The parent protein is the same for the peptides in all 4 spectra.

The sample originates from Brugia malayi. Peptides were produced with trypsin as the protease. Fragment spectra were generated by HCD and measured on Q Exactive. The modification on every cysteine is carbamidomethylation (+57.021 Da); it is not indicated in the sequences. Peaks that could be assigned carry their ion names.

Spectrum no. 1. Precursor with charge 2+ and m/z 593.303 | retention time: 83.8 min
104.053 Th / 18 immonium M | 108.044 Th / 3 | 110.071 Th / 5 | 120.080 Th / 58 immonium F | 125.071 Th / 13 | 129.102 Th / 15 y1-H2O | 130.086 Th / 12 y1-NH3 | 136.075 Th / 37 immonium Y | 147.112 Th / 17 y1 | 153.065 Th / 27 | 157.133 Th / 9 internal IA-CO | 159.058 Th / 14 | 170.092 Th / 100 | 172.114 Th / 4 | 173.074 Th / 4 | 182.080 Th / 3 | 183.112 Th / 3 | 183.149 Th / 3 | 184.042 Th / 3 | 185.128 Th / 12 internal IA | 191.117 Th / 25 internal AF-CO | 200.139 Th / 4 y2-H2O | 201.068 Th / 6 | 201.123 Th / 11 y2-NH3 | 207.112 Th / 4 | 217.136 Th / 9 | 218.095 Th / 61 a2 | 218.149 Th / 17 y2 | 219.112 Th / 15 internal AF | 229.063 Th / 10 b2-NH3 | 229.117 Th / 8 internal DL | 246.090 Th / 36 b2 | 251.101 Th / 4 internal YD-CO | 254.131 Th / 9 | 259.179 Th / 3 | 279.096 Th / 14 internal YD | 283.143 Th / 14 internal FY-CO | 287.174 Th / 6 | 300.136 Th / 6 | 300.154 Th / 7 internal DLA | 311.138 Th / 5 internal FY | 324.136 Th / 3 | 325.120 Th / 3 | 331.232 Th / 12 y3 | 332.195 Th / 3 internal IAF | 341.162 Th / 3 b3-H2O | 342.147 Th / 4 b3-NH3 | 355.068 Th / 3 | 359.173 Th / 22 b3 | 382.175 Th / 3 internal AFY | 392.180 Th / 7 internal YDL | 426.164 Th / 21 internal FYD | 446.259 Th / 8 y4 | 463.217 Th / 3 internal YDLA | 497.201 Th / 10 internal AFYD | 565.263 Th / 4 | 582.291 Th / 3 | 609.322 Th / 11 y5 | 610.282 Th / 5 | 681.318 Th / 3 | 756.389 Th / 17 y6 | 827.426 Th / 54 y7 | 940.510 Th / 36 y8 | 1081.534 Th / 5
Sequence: NMIAFYDLAK
Assignment confidence: 0.99

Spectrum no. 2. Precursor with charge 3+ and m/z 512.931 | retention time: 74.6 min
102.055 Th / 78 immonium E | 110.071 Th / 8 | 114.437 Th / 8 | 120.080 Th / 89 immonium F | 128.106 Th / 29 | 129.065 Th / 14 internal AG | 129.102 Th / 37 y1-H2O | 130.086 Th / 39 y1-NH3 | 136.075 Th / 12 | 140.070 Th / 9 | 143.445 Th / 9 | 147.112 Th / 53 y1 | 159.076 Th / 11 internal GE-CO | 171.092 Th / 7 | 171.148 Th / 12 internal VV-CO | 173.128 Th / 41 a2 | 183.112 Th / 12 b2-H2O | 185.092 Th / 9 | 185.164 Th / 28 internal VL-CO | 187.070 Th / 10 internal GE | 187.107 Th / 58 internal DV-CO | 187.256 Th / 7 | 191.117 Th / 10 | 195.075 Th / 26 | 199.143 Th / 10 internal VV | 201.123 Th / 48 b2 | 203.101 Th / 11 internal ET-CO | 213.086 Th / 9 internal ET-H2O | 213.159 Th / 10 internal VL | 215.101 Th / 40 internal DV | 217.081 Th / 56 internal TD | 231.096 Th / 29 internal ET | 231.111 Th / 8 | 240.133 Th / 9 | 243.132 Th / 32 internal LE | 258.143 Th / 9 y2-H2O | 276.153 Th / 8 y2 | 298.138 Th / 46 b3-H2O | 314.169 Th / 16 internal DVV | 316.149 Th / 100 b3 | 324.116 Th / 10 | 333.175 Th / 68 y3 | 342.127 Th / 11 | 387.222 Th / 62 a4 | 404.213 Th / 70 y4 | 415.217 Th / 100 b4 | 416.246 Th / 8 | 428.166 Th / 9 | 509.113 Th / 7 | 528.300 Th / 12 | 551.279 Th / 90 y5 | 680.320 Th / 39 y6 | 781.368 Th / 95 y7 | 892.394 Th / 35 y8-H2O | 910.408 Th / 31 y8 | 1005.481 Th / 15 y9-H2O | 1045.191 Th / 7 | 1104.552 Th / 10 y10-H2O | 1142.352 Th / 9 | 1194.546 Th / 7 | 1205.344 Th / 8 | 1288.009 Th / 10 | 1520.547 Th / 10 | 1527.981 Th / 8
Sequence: VTDVVLETEFAGEK
Assignment confidence: 0.99

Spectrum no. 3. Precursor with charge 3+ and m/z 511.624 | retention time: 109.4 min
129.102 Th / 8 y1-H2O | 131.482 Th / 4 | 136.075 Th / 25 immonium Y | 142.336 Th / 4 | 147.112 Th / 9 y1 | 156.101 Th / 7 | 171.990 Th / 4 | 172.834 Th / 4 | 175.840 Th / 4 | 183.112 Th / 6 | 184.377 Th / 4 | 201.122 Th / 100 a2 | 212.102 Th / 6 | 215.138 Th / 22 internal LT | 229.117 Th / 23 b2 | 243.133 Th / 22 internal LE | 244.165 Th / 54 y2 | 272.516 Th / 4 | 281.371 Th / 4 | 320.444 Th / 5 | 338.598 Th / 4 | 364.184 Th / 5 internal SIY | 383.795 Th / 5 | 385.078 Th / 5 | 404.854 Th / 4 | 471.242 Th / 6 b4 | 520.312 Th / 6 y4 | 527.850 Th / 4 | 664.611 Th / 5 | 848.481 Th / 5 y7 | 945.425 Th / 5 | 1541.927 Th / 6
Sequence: DILELTQSIYIPK
Assignment confidence: 0.99

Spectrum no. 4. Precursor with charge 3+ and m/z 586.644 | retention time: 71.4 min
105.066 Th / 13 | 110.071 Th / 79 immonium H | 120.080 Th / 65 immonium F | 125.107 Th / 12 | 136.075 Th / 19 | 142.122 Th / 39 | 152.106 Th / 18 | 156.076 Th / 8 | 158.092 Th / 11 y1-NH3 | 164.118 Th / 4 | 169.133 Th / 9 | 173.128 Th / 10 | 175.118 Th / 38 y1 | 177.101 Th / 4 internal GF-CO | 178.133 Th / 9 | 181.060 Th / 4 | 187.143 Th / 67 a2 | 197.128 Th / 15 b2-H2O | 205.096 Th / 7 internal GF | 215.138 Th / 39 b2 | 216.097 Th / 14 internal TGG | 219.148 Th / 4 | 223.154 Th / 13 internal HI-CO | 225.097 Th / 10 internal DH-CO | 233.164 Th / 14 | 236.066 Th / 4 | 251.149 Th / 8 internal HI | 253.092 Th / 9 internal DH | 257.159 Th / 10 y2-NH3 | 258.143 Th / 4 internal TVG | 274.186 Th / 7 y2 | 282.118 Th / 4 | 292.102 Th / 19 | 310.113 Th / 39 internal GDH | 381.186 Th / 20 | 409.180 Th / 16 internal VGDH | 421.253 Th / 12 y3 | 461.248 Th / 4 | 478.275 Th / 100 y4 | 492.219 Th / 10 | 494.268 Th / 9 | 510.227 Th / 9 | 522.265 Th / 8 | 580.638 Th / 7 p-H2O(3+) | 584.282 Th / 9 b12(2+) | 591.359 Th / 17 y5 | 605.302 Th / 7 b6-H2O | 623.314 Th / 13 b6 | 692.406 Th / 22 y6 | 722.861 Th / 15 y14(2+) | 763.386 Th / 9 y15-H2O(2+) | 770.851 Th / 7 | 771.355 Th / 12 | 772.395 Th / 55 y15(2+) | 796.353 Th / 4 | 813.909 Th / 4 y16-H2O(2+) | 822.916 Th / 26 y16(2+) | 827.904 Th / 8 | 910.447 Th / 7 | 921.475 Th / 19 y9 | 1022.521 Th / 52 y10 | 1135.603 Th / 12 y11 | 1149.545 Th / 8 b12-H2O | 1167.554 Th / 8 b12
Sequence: LTVGDHITGGDTIGFVR
Assignment confidence: 0.99

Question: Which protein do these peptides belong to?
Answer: H(+)-transporting two-sector ATPase (bma-vha-13, A0A0J9XZN0).

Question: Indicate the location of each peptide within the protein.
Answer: DILELTQSIYIPK (106-118), LTVGDHITGGDTIGFVR (139-155), VTDVVLETEFAGEK (185-198), NMIAFYDLAK (541-550).

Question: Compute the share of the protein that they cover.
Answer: 9% (54 of 615 residues).